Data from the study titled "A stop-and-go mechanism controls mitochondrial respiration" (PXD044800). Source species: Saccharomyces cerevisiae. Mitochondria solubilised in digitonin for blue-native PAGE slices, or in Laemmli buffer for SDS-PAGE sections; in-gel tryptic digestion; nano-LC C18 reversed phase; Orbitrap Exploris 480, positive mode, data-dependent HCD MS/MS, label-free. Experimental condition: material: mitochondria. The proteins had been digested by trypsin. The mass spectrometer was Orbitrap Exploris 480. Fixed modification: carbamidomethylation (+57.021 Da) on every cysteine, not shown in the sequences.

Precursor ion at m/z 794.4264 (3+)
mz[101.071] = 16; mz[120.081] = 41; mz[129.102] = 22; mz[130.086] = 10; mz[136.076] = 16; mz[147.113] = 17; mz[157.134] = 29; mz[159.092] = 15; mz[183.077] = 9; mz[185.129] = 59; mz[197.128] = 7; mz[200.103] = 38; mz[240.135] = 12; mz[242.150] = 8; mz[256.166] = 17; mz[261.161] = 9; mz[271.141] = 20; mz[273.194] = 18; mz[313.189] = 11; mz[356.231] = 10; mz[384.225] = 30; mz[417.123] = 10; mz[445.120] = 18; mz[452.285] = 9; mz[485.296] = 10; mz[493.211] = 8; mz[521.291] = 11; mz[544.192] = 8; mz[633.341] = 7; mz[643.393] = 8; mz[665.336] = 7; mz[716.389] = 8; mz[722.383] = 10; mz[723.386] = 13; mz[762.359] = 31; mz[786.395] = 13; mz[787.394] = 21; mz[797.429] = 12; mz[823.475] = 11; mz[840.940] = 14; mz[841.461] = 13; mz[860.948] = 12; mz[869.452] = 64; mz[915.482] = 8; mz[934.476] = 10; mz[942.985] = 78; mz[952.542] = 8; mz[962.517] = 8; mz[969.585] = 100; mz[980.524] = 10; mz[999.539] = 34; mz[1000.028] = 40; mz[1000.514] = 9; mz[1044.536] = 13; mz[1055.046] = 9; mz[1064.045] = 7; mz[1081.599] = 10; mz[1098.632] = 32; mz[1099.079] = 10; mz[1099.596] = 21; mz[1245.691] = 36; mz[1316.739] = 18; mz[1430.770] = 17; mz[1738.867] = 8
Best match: LAAQIFGSYNAFEPASRLQGIK (prob. 0.99)
Modifications: none; Elemental formula: C109H169N29O31; Error: +1.4 ppm; Intensity explained: 67%; Species: Saccharomyces cerevisiae; Neutral mass: 2380.257 Da; Order not fixed by the main ion series: L1-A2, P14-I21
Labelled peaks:
101.071 → imm. Q
120.081 → imm. F
129.102 → y1-H2O
130.086 → y1-NH3
136.076 → imm. Y
147.113 → y1
157.134 → a2
185.129 → b2
200.103 → int(AQ)
242.150 → int(QI)
256.166 → b3
261.161 → int(IF)
271.141 → int(AAQ)
313.189 → int(AQI)
356.231 → a4
384.225 → b4
485.296 → y9++
797.429 → y14++
840.940 → y15++
860.948 → y16-NH3++
869.452 → y16++
934.476 → b9-NH3
942.985 → y17++
969.585 → y9
999.539 → y18++
1055.046 → y19-NH3++
1081.599 → y10-NH3
1098.632 → y10
1099.079 → y20++
1245.691 → y11
1316.739 → y12
1430.770 → y13